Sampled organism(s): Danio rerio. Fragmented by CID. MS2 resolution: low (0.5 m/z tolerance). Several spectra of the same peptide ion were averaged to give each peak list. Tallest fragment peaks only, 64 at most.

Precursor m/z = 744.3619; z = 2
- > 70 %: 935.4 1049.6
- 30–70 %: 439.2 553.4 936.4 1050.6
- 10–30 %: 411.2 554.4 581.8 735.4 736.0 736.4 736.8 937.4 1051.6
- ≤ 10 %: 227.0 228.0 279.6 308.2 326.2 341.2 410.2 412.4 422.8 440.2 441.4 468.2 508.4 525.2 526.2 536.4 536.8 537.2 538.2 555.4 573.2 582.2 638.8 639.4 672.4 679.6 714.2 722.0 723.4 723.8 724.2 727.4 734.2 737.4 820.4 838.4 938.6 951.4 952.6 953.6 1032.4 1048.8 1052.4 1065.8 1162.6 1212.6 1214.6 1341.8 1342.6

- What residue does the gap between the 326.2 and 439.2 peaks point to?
  Observed 113.0, residue mass 113.1, matched to leucine or isoleucine (L/I).

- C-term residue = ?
  The residue is lysine (K).

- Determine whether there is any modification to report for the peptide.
  Yes. The peptide carries the following: cyclisation to pyroglutamate on Q1.

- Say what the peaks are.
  [(308.2, "b3-H2O"), (326.2, "b3"), (411.2, "a4"), (439.2, "b4"), (440.2, "b4 13C"), (468.2, "y7++"), (537.2, "y4"), (553.4, "b5"), (554.4, "b5 13C"), (581.8, "y9++"), (723.4, "y5"), (735.4, "prec-H2O++"), (820.4, "y6-H2O"), (838.4, "y6"), (935.4, "y7"), (936.4, "y7 13C"), (951.4, "b8"), (1032.4, "y8-NH3"), (1049.6, "y8"), (1050.6, "y8 13C"), (1162.6, "y9"), (1212.6, "b10")]

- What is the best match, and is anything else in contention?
  Q[Gln->pyro-Glu]TIINPDWNFEK (0.99)

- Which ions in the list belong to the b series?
  b3, b4, b5, b8 and b10.